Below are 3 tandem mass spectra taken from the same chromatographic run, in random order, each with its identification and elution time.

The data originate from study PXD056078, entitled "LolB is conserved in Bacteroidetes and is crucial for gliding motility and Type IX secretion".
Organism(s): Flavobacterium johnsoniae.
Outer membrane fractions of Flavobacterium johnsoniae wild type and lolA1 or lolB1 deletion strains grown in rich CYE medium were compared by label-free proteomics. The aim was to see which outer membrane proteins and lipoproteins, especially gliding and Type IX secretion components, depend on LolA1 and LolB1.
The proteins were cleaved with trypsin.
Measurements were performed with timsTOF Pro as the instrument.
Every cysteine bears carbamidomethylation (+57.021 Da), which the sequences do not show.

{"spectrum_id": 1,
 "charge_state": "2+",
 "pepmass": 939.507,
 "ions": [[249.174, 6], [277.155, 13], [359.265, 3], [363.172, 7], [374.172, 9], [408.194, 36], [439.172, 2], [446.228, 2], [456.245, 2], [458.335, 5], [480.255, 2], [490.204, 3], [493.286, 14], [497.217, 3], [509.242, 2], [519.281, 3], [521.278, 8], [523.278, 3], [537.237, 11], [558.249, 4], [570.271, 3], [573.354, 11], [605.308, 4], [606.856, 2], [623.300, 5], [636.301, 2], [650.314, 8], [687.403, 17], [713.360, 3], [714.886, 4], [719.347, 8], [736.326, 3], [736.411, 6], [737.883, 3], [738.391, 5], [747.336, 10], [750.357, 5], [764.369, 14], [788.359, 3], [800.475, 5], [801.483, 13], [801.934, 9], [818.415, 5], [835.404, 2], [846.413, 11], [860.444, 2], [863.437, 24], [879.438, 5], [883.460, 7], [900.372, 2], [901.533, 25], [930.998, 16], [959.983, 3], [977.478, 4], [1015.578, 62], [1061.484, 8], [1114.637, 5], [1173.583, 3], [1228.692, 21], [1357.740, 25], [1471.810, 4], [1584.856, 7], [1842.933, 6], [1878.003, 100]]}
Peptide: LYMIENVNTLNDVVIK
Chance of being right: 99%
Ions assigned: 1878.003 -> precursor | 1015.578 -> y(9) | 408.194 -> b(3) | 1357.740 -> y(12) | 901.533 -> y(8) | 863.437 -> b(7) | 1228.692 -> y(11) | 687.403 -> y(6) | 930.998 -> precursor-NH3 2+ | 493.286 -> a(4) | 764.369 -> b(6) | 277.155 -> b(2) | 573.354 -> y(5) | 846.413 -> b(7)-NH3 | 537.237 -> int(YMIE) | 747.336 -> b(6)-NH3 | 374.172 -> int(MIE) | 1061.484 -> b(9)-NH3 | 650.314 -> b(5) | 521.278 -> b(4) | 1584.856 -> y(14)-NH3 | 800.475 -> y(7) | 458.335 -> y(4) | 1114.637 -> y(10) | 977.478 -> b(8) | 359.265 -> y(3) | 1173.583 -> b(10)-H2O | 456.245 -> int(IENV)
Recorded at 47.8 min

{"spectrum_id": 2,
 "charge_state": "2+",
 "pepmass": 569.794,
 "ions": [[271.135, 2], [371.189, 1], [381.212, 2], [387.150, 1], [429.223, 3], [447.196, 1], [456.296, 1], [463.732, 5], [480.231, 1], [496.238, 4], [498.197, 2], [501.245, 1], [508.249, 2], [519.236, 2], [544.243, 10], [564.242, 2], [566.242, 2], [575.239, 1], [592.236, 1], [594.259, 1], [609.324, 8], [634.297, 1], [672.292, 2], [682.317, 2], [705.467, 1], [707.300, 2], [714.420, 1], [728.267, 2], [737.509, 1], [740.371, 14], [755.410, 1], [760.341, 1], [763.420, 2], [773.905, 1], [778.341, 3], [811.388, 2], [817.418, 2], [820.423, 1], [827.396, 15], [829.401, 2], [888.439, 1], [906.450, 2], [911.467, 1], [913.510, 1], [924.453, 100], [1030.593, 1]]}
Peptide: TIPSMLDYAK
Chance of being right: 99%
Ions assigned: 924.453 -> y(8) | 827.396 -> y(7) | 740.371 -> y(6) | 544.243 -> int(PSMLD) | 609.324 -> y(5) | 496.238 -> y(4) | 906.450 -> y(8)-H2O | 381.212 -> y(3)
Recorded at 36.0 min

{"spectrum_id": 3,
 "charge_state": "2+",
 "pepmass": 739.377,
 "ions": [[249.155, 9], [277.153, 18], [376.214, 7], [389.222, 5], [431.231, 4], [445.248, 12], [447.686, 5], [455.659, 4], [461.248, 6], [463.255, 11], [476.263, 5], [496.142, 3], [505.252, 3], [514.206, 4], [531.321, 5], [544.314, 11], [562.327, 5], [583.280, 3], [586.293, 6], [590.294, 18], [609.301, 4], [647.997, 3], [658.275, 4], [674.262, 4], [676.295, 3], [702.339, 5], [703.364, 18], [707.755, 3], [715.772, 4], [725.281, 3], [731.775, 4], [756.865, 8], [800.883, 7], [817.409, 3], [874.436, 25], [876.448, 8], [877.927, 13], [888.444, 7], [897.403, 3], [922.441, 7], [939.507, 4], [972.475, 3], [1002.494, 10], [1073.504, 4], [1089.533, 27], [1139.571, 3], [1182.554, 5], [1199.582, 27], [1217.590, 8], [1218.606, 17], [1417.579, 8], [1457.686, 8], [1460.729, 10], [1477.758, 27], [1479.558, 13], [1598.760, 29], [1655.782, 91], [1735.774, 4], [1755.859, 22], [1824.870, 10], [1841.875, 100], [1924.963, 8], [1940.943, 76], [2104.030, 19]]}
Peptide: FIQSQGNIENATR
Chance of being right: 99%
Ions assigned: 1199.582 -> y(11)-H2O | 1089.533 -> y(10) | 874.436 -> y(8) | 703.364 -> y(6) | 590.294 -> y(5) | 1002.494 -> y(9) | 1217.590 -> y(11) | 888.444 -> b(8) | 461.248 -> y(4) | 586.293 -> b(5)-H2O | 389.222 -> b(3) | 609.301 -> y(11) 2+ | 817.409 -> y(7)
Further peaks fit a co-eluting peptide: IYVSVGSGSNNAEHGVDKEVR [z=3] - 277.153 -> b(2) | 463.255 -> b(4) | 562.327 -> b(5) | 939.507 -> y(8) | 1598.760 -> y(15) | 1655.782 -> y(16) | 1841.875 -> y(18) | 1940.943 -> y(19)
Recorded at 21.6 min